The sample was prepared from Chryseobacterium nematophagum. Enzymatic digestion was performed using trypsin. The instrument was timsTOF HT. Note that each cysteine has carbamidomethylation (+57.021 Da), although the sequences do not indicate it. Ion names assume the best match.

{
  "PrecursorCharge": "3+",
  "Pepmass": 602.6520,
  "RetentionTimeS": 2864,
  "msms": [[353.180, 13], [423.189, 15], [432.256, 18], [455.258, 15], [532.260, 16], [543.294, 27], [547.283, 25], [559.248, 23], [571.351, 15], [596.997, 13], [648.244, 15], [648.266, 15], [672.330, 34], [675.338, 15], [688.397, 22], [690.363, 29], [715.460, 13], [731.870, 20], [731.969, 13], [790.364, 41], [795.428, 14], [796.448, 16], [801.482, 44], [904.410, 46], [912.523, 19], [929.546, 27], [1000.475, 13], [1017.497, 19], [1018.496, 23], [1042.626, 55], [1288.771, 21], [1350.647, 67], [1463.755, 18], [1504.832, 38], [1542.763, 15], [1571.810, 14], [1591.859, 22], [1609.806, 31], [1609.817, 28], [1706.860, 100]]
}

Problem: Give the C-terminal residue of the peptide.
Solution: Arginine (R)

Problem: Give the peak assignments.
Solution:
432.256  y_3
543.294  int PFINA
547.283  y_4
675.338  y_11(2+)
690.363  int PFINAF
731.870  y_12(2+)
790.364  y_6
904.410  y_7
1000.475  y_8-17
1017.497  y_8
1018.496  y_8 isotope
1609.806  y_13
1706.860  y_14

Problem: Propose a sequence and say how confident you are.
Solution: VPFINAFLNNEDEKR
Confidence: high
Other candidates: none in contention